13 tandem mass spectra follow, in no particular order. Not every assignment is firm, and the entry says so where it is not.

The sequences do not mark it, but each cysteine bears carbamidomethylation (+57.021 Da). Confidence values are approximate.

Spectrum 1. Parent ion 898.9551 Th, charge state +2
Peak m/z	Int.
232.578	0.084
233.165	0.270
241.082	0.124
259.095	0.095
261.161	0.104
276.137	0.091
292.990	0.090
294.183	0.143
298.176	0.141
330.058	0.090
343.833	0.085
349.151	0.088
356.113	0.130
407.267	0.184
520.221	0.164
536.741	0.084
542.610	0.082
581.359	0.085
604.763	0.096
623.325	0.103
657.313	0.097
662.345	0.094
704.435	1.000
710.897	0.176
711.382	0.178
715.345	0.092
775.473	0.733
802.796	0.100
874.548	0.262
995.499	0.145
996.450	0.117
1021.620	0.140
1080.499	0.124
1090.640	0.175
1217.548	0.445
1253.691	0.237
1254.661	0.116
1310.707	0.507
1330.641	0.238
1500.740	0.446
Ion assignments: 294.183 [y2 +FK] | 407.267 [y3 +L] | 704.435 [y6 +PSI] | 775.473 [y7 +A] | 874.548 [y8 +V] | 1021.620 [y9 +F] | 261.161 [b2 +LF] | 1090.640 [y10-H3PO4] | 1253.691 [y11-H3PO4] | 1310.707 [y12-H3PO4] | 995.499 [b9-H3PO4] | 233.165 [a2] | 276.137 [internal FQ] | 298.176 [internal PSI] | 349.151 [internal QGY]
Call: LFQGYS(+79.97)FVAPSILFK [99%]
Stretches of unproven order: L1-F2, Q3-S6, P10-I12, F14-K15

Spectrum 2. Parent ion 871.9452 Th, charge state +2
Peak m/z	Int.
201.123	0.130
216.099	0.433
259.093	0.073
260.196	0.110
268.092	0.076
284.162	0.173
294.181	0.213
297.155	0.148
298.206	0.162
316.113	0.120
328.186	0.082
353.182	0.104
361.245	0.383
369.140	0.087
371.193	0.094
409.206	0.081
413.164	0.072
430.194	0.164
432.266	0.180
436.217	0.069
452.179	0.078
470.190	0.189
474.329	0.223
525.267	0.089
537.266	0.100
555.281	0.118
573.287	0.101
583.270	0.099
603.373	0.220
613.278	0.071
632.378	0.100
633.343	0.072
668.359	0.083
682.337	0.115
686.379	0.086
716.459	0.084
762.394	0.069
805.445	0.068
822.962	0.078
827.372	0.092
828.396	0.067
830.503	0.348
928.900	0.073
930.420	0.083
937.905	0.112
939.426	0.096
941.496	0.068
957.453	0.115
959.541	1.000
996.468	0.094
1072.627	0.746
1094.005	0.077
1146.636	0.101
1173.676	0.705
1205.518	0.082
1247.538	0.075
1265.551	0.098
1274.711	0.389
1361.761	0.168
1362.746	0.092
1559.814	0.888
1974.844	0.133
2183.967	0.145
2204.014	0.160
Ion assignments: 260.196 [y2 +IK] | 361.245 [y3 +T] | 474.329 [y4 +I] | 603.373 [y5 +E] | 716.459 [y6 +I] | 830.503 [y7 +N] | 959.541 [y8 +E] | 1072.627 [y9 +I] | 1173.676 [y10 +T] | 1274.711 [y11 +T] | 1361.761 [y12 +S] | 201.123 [b2 +LS] | 284.162 [b3-H3PO4] | 371.193 [b4-H3PO4] | 573.287 [b6-H3PO4] | 686.379 [b7-H3PO4] | 822.962 [prec-H3PO4++]
Call: LST(+79.97)STTIENIEITIK [75%]; else LS(+79.97)TSTTIENIEITIK [20%]
The fragments leave the site open.

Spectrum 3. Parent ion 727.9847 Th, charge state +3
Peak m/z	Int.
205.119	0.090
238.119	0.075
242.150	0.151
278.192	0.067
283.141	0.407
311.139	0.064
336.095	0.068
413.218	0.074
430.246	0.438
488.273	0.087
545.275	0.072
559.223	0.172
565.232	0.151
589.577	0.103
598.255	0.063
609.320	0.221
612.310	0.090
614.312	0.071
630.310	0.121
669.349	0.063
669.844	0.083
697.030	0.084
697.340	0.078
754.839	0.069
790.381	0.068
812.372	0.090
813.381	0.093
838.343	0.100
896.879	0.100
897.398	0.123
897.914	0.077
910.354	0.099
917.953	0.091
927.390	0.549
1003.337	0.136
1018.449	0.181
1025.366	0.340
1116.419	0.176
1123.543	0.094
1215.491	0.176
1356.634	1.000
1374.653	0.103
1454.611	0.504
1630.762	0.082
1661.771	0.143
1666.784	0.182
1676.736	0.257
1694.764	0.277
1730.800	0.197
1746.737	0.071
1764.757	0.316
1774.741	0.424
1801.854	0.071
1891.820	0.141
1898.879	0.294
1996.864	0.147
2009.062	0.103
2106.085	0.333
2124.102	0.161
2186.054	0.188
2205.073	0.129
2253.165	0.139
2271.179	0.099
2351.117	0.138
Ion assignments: 205.119 [y2 +VS] | 488.273 [y5 +PSV] | 1661.771 [y16] | 1996.864 [y19 +PAS(+79.97)] | 283.141 [b3 +GQP] | 1730.800 [y17-H3PO4] | 1898.879 [y19-H3PO4]
Call: GQPAS(+79.97)PSAHM(+15.99)VSHSHSPSVVS [25%]; else GQPASPSAHM(+15.99)VS(+79.97)HSHSPSVVS [15%]; else GQPASPSAHM(+15.99)VSHSHS(+79.97)PSVVS [10%]; else GQPASPSAHM(+15.99)VSHS(+79.97)HSPSVVS [5%]
The fragments leave the site open.

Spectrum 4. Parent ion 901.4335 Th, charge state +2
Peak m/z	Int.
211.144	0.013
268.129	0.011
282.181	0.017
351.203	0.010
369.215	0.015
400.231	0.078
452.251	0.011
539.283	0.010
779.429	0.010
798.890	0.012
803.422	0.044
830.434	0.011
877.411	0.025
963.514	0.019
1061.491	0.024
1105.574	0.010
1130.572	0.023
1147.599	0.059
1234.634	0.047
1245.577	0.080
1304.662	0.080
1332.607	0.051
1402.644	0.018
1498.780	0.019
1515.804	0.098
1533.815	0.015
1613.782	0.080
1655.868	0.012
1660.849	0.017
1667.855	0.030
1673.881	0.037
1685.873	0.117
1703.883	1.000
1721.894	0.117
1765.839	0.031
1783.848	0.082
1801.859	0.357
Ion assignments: 400.231 [y3 +PQR] | 877.411 [y7] | 1061.491 [y9 +PS] | 1245.577 [y11 +PS] | 1332.607 [y12 +S] | 1613.782 [y15 +PLA] | 1402.644 [b14] | 779.429 [y7-H3PO4] | 963.514 [y9-H3PO4] | 1147.599 [y11-H3PO4] | 1234.634 [y12-H3PO4] | 1515.804 [y15-H3PO4] | 268.129 [b3-H2O] | 452.251 [b5-H2O] | 539.283 [b6-H2O] | 1304.662 [b14-H3PO4] | 1801.859 [prec] | 282.181 [internal PLA] | 369.215 [internal PLAS]
Call: STPLASPSPSPGRS(+79.97)PQR [85%]
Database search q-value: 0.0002
Stretches of unproven order: S1-T2, P3-A5, P7-S8, P9-S10, P11-S14, P15-R17

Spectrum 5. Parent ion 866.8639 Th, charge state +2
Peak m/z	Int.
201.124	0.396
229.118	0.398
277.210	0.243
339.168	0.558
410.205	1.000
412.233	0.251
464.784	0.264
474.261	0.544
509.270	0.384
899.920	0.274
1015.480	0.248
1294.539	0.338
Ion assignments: 474.261 [y4] | 229.118 [b2 +DI] | 201.124 [a2]
Call: DIIDYES(+79.97)DVEPETK [30%]; else DIIDY(+79.97)ESDVEPETK [30%]
The fragments leave the site open.

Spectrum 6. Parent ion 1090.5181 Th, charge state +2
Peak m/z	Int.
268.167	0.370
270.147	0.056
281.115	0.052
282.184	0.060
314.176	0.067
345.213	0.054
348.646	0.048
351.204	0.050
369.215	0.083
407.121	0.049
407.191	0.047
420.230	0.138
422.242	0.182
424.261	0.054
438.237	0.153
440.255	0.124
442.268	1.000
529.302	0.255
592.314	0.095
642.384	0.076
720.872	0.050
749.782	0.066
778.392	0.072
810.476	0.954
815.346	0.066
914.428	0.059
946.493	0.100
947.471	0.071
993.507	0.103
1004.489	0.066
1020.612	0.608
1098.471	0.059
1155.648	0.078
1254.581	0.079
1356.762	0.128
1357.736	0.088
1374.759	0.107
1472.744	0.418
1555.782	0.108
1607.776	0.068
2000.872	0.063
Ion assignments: 345.213 [y3 +PTK] | 442.268 [y4 +P] | 529.302 [y5 +S] | 642.384 [y6 +L] | 810.476 [y8 +PA] | 1020.612 [y10 +PI] | 1472.744 [y14] | 1004.489 [y19++] | 270.147 [b3 +TAP] | 369.215 [b4 +V] | 440.255 [b5 +A] | 424.261 [y4-H2O] | 592.314 [y11-H2O++] | 1374.759 [y14-H3PO4] | 1555.782 [y15-H3PO4] | 778.392 [y15-H3PO4++] | 351.204 [b4-H2O] | 422.242 [b5-H2O] | 268.167 [internal APV] | 282.184 [internal IPA]
Call: TAPVAST(+79.97)PSST(+79.97)PIPALSPPTK [55%]; else TAPVAST(+79.97)PSS(+79.97)TPIPALSPPTK [25%]; else TAPVAST(+79.97)PS(+79.97)STPIPALSPPTK [15%]
The fragments leave the site open.

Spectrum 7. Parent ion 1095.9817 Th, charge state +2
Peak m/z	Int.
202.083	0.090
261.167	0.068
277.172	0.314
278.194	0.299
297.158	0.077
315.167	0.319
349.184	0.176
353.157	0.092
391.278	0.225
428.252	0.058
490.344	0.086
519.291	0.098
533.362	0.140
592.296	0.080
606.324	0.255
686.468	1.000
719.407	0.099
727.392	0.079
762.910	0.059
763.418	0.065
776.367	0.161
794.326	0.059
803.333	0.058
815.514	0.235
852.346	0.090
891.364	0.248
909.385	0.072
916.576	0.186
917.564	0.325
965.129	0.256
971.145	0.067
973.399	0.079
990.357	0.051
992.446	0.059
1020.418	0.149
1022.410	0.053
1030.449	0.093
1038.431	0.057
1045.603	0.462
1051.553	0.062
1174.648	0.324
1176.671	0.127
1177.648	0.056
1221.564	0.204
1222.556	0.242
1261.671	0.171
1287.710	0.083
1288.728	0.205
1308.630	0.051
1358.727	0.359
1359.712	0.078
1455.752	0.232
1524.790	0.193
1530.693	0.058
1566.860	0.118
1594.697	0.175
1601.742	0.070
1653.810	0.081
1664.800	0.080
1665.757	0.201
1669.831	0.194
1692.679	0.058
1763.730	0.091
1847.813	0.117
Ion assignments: 349.184 [y3 +SSR] | 519.291 [y5 +GI] | 606.324 [y6 +S] | 719.407 [y7 +I] | 1692.679 [y16] | 1763.730 [y17 +A] | 202.083 [b2 +NS] | 315.167 [b3 +L] | 428.252 [b4 +L] | 1594.697 [y16-H3PO4] | 1665.757 [y17-H3PO4] | 1030.449 [y20-NH3++] | 297.158 [b3-H2O]
Call: NSLLAGGDDDTM(+15.99)S(+79.97)VISGISSR [65%]; else NSLLAGGDDDT(+79.97)M(+15.99)SVISGISSR [25%]
The fragments leave the site open.

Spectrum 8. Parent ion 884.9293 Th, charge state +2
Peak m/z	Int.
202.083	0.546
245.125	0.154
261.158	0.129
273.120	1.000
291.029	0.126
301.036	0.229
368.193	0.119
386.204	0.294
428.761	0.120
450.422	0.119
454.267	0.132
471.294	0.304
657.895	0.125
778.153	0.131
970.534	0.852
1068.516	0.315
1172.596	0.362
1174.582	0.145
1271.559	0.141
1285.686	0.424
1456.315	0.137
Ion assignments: 261.158 [y2 +NK] | 471.294 [y4 +PL] | 1068.516 [y9] | 202.083 [b2 +NS] | 273.120 [b3 +A] | 386.204 [b4 +I] | 454.267 [y4-NH3] | 970.534 [y9-H3PO4] | 1172.596 [y11-H3PO4] | 1285.686 [y12-H3PO4] | 368.193 [b4-H2O] | 245.125 [a3]
Call: NSAILSDPSVFS(+79.97)PLNK [85%]; else NSAILSDPS(+79.97)VFSPLNK [5%]
The fragments leave the site open.
Stretches of unproven order: N1-S2, L5-D7, P8-S12, P13-L14, N15-K16

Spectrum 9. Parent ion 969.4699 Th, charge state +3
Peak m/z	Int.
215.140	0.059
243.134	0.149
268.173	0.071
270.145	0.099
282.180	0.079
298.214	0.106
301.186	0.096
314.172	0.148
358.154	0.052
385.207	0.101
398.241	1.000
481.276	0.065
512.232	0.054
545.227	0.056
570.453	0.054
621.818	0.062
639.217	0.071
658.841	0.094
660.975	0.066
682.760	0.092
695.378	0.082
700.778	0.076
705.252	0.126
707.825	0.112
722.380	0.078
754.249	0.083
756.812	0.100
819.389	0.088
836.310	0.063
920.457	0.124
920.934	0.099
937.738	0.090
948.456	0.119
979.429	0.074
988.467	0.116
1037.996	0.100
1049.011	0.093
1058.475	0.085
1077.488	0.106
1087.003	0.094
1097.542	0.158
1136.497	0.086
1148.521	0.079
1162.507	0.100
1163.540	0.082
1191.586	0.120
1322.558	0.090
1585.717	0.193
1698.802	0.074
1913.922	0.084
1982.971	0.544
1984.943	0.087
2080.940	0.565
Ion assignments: 301.186 [y3 +PGK] | 398.241 [y4 +P] | 2080.940 [y19] | 298.214 [b3 +LAL] | 481.276 [y5-H3PO4] | 948.456 [y18-H3PO4++] | 988.467 [y18-H2O++] | 1982.971 [y19-H3PO4] | 1191.586 [y23-H3PO4++] | 695.378 [b7-H2O] | 215.140 [internal TI] | 243.134 [internal LE] | 314.172 [internal ALE] | 385.207 [internal ALEA]
Call: LALEANTISTASVRPAQEEQSMT(+79.97)PPGK [70%]; else LALEANTISTASVRPAQEEQS(+79.97)MTPPGK [10%]
The fragments leave the site open.

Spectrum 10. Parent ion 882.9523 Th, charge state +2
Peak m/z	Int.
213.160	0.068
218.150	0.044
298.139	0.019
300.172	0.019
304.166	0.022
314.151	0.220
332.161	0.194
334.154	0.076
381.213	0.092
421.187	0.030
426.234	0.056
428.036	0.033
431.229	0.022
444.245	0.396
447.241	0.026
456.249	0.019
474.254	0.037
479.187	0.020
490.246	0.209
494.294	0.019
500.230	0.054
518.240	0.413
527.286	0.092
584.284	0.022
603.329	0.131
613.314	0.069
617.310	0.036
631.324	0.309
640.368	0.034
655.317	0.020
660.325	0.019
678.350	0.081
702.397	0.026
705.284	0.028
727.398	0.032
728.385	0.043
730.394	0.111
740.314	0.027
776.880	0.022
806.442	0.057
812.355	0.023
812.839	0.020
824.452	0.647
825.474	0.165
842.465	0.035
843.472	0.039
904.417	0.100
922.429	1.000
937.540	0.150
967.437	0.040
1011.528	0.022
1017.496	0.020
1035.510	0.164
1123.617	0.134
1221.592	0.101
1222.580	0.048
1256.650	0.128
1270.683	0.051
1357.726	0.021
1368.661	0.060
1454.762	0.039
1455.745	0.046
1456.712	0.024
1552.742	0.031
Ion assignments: 218.150 [y2 +AK] | 444.245 [y4 +PE] | 922.429 [y8] | 1035.510 [y9 +I] | 1221.592 [y10 +W] | 1368.661 [y11 +F] | 1552.742 [y13 +PS] | 776.880 [y13++] | 213.160 [b2 +VL] | 730.394 [b6] | 843.472 [b7 +I] | 426.234 [y4-H2O] | 527.286 [y5-H3PO4] | 640.368 [y6-H3PO4] | 727.398 [y7-H3PO4] | 824.452 [y8-H3PO4] | 904.417 [y8-H2O] | 937.540 [y9-H3PO4] | 1017.496 [y9-H2O] | 1123.617 [y10-H3PO4] | 1270.683 [y11-H3PO4] | 1357.726 [y12-H3PO4] | 1454.762 [y13-H3PO4] | 825.474 [b7-H2O] | 702.397 [a6] | 298.139 [internal PEA] | 300.172 [internal WI] | 314.151 [internal PSF-H2O] | 332.161 [internal PSF] | 334.154 [internal FW] | 421.187 [internal SFW] | 447.241 [internal FWI] | 479.187 [internal PSLT(+79.97)] | 518.240 [internal PSFW] | 631.324 [internal PSFWI] | 705.284 [internal PSLT(+79.97)PE]
Call: VLPSFWIPSLT(+79.97)PEAK [98%]
Stretches of unproven order: V1-L2, P3-S4, P8-T11, P12-E13, A14-K15

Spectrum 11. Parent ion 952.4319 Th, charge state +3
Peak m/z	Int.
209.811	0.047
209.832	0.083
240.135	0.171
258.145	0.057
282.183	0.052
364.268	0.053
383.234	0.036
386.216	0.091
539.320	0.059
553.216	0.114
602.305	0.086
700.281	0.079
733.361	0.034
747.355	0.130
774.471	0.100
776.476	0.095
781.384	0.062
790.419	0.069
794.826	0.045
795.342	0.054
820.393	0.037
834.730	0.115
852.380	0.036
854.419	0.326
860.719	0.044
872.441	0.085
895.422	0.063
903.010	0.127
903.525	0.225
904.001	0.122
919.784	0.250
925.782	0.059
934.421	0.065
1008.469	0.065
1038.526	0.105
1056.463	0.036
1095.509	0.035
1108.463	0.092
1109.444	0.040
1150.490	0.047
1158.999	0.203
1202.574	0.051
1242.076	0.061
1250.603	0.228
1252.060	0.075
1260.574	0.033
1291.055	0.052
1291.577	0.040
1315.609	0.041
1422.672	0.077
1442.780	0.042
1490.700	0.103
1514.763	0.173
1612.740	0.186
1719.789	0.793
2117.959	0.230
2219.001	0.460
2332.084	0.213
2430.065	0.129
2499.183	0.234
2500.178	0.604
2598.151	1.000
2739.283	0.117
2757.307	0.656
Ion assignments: 733.361 [y7] | 820.393 [y8 +S] | 1008.469 [y10 +ST] | 1422.672 [y13 +REE] | 747.355 [y14++ +A] | 1719.789 [y16 +PE] | 1108.463 [y20++] | 1158.999 [y21++ +T] | 2430.065 [y22 +I] | 2598.151 [y24 +PA] | 258.145 [b2 +KE] | 539.320 [b5 +PAI] | 2117.959 [y20-H3PO4] | 2219.001 [y21-H3PO4] | 1150.490 [y21-NH3++] | 2332.084 [y22-H3PO4] | 2500.178 [y24-H3PO4] | 1250.603 [y24-H3PO4++] | 1291.055 [y24-NH3++] | 240.135 [b2-H2O] | 1038.526 [b10-H3PO4] | 919.784 [prec-H3PO4+++] | 282.183 [internal PAI]
Call: KEPAITSQNS(+79.97)PEAREESTSSGNVSNR [75%]; else KEPAITS(+79.97)QNSPEAREESTSSGNVSNR [10%]
The fragments leave the site open.

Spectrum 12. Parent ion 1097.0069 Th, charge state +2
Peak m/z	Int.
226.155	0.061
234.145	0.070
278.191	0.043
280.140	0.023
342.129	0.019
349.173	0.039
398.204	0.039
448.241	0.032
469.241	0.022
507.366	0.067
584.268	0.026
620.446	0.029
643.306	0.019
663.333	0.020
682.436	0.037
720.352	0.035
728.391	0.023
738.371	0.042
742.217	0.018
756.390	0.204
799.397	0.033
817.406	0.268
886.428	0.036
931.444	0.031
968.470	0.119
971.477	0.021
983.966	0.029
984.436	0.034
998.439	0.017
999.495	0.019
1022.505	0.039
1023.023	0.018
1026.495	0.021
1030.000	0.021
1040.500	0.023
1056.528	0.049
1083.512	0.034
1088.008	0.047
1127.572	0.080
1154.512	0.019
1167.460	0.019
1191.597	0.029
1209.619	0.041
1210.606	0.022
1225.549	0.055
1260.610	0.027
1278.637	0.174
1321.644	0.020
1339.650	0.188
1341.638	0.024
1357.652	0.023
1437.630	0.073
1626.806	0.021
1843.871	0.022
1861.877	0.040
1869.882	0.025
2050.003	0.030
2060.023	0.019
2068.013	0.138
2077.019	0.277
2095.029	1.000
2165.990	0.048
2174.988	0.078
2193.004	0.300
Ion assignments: 234.145 [y2 +SK] | 349.173 [y3 +D] | 448.241 [y4 +V] | 663.333 [y6 +SQ] | 720.352 [y7 +G] | 817.406 [y8 +P] | 1154.512 [y11 +GLS(+79.97)] | 1225.549 [y12 +A] | 1437.630 [y14 +PD] | 984.436 [y20++] | 226.155 [b2 +KP] | 398.204 [b4 +GD] | 469.241 [b5 +A] | 643.306 [b7 +SS] | 756.390 [b8 +L] | 968.470 [b10 +PD] | 1209.619 [b13 +AGL] | 799.397 [y8-H2O] | 886.428 [y9-H3PO4] | 1056.528 [y11-H3PO4] | 1127.572 [y12-H3PO4] | 1339.650 [y14-H3PO4] | 1626.806 [y17-H3PO4] | 1869.882 [y20-H3PO4] | 983.966 [y21-H3PO4++] | 1191.597 [b13-H2O] | 1278.637 [b14-H3PO4] | 931.444 [b20-H3PO4++] | 728.391 [a8] | 1088.008 [prec-H2O++] | 2193.004 [prec] | 584.268 [internal PGSQVD]
Call: KPGDASSLPDAGLS(+79.97)PGSQVDSK [99%]
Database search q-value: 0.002
Stretches of unproven order: K1-P2, G3-D4, P9-D10, G12-L13, S17-Q18, S21-K22

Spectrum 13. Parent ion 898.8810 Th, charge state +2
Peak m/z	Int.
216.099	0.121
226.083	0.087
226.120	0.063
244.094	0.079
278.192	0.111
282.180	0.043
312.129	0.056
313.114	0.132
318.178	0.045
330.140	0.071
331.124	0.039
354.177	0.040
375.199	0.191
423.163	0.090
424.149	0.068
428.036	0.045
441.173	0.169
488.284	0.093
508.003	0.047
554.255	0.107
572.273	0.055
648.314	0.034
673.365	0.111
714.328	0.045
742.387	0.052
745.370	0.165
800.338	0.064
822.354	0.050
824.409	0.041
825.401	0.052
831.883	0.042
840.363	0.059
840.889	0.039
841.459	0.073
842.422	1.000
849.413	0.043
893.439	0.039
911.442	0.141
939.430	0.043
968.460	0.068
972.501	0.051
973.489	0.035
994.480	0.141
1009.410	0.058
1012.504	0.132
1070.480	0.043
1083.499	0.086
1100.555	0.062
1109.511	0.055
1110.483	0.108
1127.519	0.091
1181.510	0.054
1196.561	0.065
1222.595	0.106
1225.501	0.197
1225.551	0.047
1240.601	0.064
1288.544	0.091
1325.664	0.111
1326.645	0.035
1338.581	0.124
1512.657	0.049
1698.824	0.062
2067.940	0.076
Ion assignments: 318.178 [y3 +GNK] | 375.199 [y4 +G] | 488.284 [y5 +L] | 648.314 [y6 +C] | 745.370 [y7 +P] | 842.422 [y8 +P] | 1009.410 [y9 +S(+79.97)] | 1110.483 [y10 +T] | 1225.501 [y11 +D] | 1338.581 [y12 +L] | 244.094 [b2 +EN] | 331.124 [b3 +S] | 572.273 [b5 +QL] | 825.401 [y8-NH3] | 911.442 [y9-H3PO4] | 1012.504 [y10-H3PO4] | 1127.519 [y11-H3PO4] | 1240.601 [y12-H3PO4] | 226.083 [b2-H2O] | 313.114 [b3-H2O] | 441.173 [b4-H2O] | 554.255 [b5-H2O] | 216.099 [a2] | 312.129 [internal NSQ-H2O] | 330.140 [internal NSQ]
Call: ENSQLDTS(+79.97)PPCLGGNK [99%]
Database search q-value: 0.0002
Stretches of unproven order: E1-N2, G14-K16

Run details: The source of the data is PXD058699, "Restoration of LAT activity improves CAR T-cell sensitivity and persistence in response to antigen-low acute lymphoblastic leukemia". The sample was obtained from Homo sapiens. Proteins were subjected to digestion with trypsin. Measured on Q Exactive HF-X. Peaks come from MaxQuant's processed lists, in which most multiply charged fragments are given as 1+.